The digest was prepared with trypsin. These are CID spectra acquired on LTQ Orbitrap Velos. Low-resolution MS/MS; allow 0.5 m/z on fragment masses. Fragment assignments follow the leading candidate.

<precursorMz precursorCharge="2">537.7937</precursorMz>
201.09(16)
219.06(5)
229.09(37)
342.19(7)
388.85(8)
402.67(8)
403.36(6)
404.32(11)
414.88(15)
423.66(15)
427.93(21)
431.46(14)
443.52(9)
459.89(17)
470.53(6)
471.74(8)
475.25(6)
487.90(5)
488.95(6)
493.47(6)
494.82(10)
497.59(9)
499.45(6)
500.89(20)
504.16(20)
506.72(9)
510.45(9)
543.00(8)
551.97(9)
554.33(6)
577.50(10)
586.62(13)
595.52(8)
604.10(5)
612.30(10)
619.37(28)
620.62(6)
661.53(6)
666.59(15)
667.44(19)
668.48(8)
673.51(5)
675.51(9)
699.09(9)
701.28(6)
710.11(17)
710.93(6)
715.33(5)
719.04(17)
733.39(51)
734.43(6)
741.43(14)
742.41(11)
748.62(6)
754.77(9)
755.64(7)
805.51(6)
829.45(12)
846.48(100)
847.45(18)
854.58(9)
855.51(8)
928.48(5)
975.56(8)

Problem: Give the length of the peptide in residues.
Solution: Residues: 10.

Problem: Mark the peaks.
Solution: y(4) 404.32, y(6) 619.37, y(7) 733.39, y(8) 846.48, y(9) 975.56, b(2) 229.09, b(3) 342.19, b(9) 928.48, y(7)-H2O 715.33, b(7)-NH3 741.43, a(2) or y(2)-NH3 201.09, y(8)-NH3 or a(8) 829.45, y(7) iso1 734.43, y(8) iso1 847.45

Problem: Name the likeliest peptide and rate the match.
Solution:
#1 VELNSQSVAK - almost certain

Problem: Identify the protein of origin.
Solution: Small ribosomal subunit protein uS5 (rpsE, Q601J7, Mesomycoplasma hyopneumoniae), residues 18 to 27.

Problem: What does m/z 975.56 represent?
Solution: Peak at m/z 975.56, assigned y(9): the last 9 residues (ELNSQSVAK), charge 1+.